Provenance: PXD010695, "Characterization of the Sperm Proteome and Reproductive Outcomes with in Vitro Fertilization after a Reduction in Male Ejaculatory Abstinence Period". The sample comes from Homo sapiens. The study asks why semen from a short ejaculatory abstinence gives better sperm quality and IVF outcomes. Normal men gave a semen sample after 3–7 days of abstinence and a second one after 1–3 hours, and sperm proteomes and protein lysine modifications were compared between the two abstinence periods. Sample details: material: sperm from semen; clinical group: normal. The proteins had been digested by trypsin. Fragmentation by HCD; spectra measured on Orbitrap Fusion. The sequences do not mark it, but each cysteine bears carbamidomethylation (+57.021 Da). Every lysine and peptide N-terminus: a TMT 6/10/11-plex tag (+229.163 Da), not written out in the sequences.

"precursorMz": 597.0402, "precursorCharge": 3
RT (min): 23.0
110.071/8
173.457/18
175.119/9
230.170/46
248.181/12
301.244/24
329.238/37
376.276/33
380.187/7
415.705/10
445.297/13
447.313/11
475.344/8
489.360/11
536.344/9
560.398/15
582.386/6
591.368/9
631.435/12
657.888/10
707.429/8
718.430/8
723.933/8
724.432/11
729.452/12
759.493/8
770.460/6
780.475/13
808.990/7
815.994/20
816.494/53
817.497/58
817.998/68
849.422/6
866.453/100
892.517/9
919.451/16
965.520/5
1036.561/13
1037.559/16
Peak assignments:
* 230.170 = cleaved tag
* 376.276 = y1
* 724.432 = y8++ M+1
* 657.888 = b7++
* 591.368 = precursor-NH3+++
* 536.344 = b5++
* 475.344 = y2
* 723.933 = y8++
* 718.430 = y4
* 707.429 = b8++
Top candidate: IEKLENEVK (strong)
Chemical formula: C72[13C]12H144N15[15N]3O23; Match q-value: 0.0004; Source protein: Dynein regulatory complex protein 1 (DRC1, Q96MC2); Location: 120-128; Protein's organism: Homo sapiens; Residues whose order the peaks leave open: E2-E5, N6-E7
Probably co-isolated: VPVGFYQR, charge 2, m/z 597.85; its peaks: y1 175.119, b4 582.386, b5 729.452, y7 866.453, b6 892.517